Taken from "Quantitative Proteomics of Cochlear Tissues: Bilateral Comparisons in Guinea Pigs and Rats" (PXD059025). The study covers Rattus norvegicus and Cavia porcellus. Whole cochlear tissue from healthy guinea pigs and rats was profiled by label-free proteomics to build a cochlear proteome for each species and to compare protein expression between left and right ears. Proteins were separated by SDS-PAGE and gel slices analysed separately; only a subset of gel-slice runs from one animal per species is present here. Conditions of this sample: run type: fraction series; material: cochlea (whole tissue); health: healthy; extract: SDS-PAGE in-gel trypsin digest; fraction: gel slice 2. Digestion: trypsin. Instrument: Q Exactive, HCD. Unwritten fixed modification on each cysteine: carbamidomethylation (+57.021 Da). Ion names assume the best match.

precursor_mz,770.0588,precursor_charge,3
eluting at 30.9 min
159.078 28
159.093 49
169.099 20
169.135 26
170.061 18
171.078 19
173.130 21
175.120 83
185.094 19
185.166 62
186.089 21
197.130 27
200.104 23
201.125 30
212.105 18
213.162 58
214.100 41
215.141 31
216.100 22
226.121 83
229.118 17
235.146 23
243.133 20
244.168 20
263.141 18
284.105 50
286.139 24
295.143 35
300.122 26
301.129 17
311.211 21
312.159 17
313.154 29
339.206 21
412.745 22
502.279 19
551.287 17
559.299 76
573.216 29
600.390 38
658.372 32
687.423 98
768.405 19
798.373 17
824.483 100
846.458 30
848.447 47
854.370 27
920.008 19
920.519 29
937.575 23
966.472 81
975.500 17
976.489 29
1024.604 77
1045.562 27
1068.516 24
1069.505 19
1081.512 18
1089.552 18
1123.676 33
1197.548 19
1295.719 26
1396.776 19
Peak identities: 175.120 (y1); 600.390 (y6); 687.423 (y7); 824.483 (y8); 412.745 (y8^2); 937.575 (y9); 1024.604 (y10); 1123.676 (y11); 1295.719 (y13); 1396.776 (y14); 848.447 (y17^2); 301.129 (b2); 284.105 (b2-NH3); 216.100 (GAS internal); 226.121 (PGA internal); 300.122 (PSD internal); 313.154 (PGAS internal); 159.093 (immonium W)
Assignment: WNPGASPSDTGDVSIHSGIIAAR (99%)
Chemical formula: C99H154N30O34; Calculated monoisotopic mass: 2307.1244 Da; Share of listed intensity explained: 40%; Bond coverage: 11 of 22; Protein match: Glycogen debranching enzyme (Agl, A6HVA9); Species: Rattus norvegicus; Residues the ladder does not order: W1-N2, P3-S6, P7-D9, G11-D12, G18-A22